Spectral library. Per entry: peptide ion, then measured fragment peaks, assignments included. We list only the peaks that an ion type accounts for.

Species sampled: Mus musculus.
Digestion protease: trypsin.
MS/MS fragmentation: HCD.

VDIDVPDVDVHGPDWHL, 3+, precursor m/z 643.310
110.071	77	imm H
187.107	97	a2
201.123	52	internal-DI-CO
213.086	50	internal-PD
215.102	100	b2
229.118	73	internal-DI
269.160	59	y2
312.154	25	internal-DVP
324.144	27	internal-WH
328.187	17	b3
344.144	73	internal-DID
407.165	18	internal-HGPD
427.181	59	internal-DVPD
443.212	53	b4
455.238	43	y3
526.248	20	internal-PDVDV
663.308	22	internal-PDVDVH
667.318	16	y5
693.825	57	y12 2+
694.325	61	y12 2+ isotope
724.339	49	y6
861.398	44	y7
960.470	17	y8
1386.644	20	y12
Probability correct: 99%

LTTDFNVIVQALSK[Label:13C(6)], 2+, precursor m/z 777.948
101.071	20	imm Q
120.081	100	imm F
135.122	57	y1-H2O
153.133	22	y1
173.128	33	internal-LS-CO
187.144	99	a2
197.128	43	b2-H2O
200.139	20	internal-VQ-CO
201.123	38	internal-LS
213.159	26	internal-VI
215.139	89	b2
217.081	23	internal-TD
228.134	31	internal-VQ
240.164	29	y2
299.171	22	internal-VQA
353.249	21	y3
412.254	20	internal-IVQA
424.285	31	y4
552.345	34	y5
651.412	64	y6
764.496	96	y7
863.567	34	y8
887.449	20	b8-NH3
977.606	52	y9
1124.677	24	y10
1340.750	20	y12
Probability correct: 99%

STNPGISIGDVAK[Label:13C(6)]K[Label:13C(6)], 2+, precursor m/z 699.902
135.122	100	y1-H2O
136.106	12	y1-NH3
153.133	29	y1
171.076	38	b2-H2O
189.086	19	b2
285.118	13	b3-H2O
457.353	15	y4
548.841	74	y11 2+
629.402	26	y6
829.517	64	y8
999.623	19	y10
1096.675	59	y11
Probability correct: 99%

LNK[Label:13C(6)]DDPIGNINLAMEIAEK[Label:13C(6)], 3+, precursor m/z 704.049
104.053	20	imm M
135.122	88	y1-H2O
143.118	33	internal-IG-CO
153.133	31	y1
171.112	25	internal-IG
172.071	24	internal-GN
183.149	36	internal-PI-CO
200.139	43	a2
211.144	20	internal-PI
228.134	64	b2
264.164	24	y2-H2O
299.171	20	internal-NLA
332.126	27	internal-AME
353.212	55	y3
445.210	19	internal-LAME
466.296	40	y4
592.303	47	b5
595.337	33	y5
726.379	75	y6
797.415	100	y7
859.462	33	b8
910.499	51	y8
973.504	55	b9
1024.541	64	y9
Probability correct: 99%